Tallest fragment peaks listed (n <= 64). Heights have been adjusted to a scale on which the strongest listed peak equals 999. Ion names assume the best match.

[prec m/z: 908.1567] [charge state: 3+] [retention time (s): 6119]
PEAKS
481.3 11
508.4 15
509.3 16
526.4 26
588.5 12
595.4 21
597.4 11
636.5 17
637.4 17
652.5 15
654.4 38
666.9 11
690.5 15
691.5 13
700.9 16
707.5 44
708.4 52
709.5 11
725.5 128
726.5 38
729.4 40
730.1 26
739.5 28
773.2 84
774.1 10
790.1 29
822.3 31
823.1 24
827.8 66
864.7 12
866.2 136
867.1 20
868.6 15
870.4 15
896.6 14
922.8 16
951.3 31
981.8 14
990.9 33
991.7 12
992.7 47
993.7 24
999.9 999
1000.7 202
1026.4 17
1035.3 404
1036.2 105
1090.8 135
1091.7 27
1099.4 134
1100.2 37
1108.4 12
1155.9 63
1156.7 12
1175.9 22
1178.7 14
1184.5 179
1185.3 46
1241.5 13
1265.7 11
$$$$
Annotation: 595.4 y3 | 739.5 y5 | 729.4 y12^2 | 773.2 y13^2 | 866.2 y15^2 | 951.3 y17^2 | 999.9 y18^2 | 1035.3 y19^2 | 1155.9 y21^2 | 1184.5 y22^2 | 526.4 b6 | 654.4 b7 | 725.5 b8 | 707.5 b8-18 | 708.4 b8-17 | 1099.4 y20^2 or b24-18^2 | 709.5 b8-17+i | 726.5 b8+i
Candidate peptides: {"GGQIGLQAPGLSVSGPQGHLESGSGK(tmtpro)": 0.99}
Modified residues: a TMTpro tag on K26
Precursor error: +4.1 ppm
Intensity explained: 67%
Backbone bonds with an ion: 11 of 25
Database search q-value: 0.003
Order taken from the database: G1-I4, G10-L11, S12-V13, G15-E21, S22-G23, S24-K26

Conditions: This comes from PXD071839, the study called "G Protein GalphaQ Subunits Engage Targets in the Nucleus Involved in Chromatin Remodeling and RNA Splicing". The sample was taken from Homo sapiens. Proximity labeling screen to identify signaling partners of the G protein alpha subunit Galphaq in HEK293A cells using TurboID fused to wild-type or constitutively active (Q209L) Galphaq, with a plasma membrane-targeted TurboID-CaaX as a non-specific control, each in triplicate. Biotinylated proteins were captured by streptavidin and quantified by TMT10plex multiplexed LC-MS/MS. Recorded for this sample: strain: HEK293A; material: cells; extract: streptavidin pulldown of biotinylated proteins; multiplexed conditions: Galphaq(Q209L)-TurboID, Galphaq(wild type)-TurboID, TurboID-CaaX control. Peptides were produced with trypsin as the protease. Which instrument and fragmentation? Orbitrap Fusion and CID. MS2 resolution: low (0.5 m/z tolerance).